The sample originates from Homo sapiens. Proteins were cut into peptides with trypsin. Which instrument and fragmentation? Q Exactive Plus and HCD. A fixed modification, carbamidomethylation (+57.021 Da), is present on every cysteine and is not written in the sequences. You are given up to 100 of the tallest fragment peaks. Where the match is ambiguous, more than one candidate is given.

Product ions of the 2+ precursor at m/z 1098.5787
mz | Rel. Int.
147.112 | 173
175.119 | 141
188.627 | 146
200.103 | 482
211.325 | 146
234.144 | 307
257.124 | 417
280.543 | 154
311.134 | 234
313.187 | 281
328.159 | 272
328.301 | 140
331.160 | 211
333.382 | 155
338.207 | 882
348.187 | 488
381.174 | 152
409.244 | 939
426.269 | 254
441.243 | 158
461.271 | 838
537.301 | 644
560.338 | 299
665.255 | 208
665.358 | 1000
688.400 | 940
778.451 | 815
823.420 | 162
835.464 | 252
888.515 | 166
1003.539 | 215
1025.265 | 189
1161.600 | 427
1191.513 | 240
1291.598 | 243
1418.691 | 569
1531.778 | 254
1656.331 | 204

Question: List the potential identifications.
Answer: (pyro)-QLLAQQLGAESADSIGAVLNSK
ID confidence: high

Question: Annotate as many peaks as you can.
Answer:
ion	m/z
y1	147.112
y2	234.144
y3	348.187
y4	461.271
y5	560.338
y7	688.400
y9	888.515
y10	1003.539
y12	1161.600
y15	1418.691
y16	1531.778
b3	338.207
b4	409.244
b5	537.301
b6	665.358
b7	778.451
b8	835.464
y3-NH3	331.160
b13-NH3	1291.598
AQ internal	200.103
QQ internal	257.124
LAQ internal	313.187
AQQ internal	328.159
LLAQ internal	426.269
LAQQ internal	441.243

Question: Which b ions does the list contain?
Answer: b3, b4, b5, b6, b7 and b8.

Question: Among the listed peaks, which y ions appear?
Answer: y1, y2, y3, y4, y5, y7, y9, y10, y12, y15 and y16.

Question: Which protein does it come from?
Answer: N(6)-adenosine-methyltransferase non-catalytic subunit METTL14 (METTL14, Q9HCE5), residues 17 to 38.

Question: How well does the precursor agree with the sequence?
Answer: The calculated value is m/z 1098.5790, and the resulting error is -0.2 ppm.